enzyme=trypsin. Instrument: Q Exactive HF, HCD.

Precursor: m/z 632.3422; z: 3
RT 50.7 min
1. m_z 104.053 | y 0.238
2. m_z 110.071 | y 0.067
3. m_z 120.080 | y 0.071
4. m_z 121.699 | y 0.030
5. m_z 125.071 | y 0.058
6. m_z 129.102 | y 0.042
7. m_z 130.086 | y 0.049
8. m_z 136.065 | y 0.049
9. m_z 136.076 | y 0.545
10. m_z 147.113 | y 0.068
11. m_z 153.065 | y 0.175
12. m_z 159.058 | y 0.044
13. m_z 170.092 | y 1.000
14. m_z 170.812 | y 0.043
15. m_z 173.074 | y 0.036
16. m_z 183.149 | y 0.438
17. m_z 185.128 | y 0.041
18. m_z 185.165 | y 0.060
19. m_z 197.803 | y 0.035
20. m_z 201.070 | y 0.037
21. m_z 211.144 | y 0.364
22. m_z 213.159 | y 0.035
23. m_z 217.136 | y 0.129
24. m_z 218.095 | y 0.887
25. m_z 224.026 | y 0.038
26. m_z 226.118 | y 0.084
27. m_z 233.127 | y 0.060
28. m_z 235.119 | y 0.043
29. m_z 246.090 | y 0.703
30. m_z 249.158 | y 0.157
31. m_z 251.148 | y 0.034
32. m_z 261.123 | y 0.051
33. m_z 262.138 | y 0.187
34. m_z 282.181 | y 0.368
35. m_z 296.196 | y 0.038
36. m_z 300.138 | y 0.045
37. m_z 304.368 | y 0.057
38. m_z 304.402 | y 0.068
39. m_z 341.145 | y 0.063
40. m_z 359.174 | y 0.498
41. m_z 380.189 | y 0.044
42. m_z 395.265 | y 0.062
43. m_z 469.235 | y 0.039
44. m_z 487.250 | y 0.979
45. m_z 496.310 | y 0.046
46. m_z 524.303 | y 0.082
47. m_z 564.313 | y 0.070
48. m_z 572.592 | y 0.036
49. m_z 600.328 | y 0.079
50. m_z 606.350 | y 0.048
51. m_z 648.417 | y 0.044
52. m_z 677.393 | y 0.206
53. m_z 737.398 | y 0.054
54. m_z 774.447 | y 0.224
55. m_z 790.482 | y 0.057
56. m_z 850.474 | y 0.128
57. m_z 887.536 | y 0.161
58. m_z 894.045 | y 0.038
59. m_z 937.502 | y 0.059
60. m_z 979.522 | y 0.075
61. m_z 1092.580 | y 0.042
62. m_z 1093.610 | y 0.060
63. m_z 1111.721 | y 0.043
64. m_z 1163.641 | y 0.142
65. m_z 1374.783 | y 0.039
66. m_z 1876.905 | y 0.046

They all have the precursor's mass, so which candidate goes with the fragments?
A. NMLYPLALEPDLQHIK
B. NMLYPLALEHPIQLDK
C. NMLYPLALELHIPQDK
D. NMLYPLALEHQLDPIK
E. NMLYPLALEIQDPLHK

C fits best. Per candidate, the matched b and y ions number 6 for A, 7 for B, 10 for C, 6 for D and 7 for E.

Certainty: 99%
Fragment assignments: y4 at 487.250, a2 at 218.095, b2 at 246.090, imm Y at 136.076, b3 at 359.174, PL-CO internal at 183.149, PLA internal at 282.181, PL internal at 211.144, imm M at 104.053, y2 at 262.138, y10 at 1163.641, y7 at 850.474, PQ internal at 226.118, y5 at 600.328, y8 at 979.522, y1 at 147.113, imm H at 110.071, PQD internal at 341.145, PLAL internal at 395.265, YP-CO internal at 233.127, y6 at 737.398, YP internal at 261.123, y1-NH3 at 130.086, ELH internal at 380.189, y1-H2O at 129.102, LA internal at 185.128, y4-H2O at 469.235, LH internal at 251.148